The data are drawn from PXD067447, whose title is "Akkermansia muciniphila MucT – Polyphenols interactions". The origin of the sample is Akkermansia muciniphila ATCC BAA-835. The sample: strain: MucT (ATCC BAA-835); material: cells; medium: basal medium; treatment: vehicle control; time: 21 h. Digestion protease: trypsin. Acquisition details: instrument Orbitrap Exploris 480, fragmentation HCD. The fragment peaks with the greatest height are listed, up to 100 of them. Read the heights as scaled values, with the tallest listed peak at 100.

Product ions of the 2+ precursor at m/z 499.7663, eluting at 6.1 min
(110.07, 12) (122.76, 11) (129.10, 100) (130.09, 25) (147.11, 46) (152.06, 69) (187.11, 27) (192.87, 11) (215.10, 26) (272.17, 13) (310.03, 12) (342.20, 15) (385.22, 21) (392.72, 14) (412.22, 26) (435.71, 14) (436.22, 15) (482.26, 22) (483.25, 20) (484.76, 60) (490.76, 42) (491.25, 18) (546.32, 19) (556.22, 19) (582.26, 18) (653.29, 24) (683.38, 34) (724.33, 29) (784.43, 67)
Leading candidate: [+26.0157]-STTHEAAKK, 0.80
Observed mass: 997.518 Da
Fragment assignments:
147.11,y1
546.32,y5
683.38,y6
342.20,y6++
784.43,y7
392.72,y7++
215.10,b2
582.26,b5
653.29,b6
724.33,b7
129.10,y1-H2O
130.09,y1-NH3
187.11,a2
490.76,precursor-H2O++
491.25,precursor-NH3++
110.07,Imm-H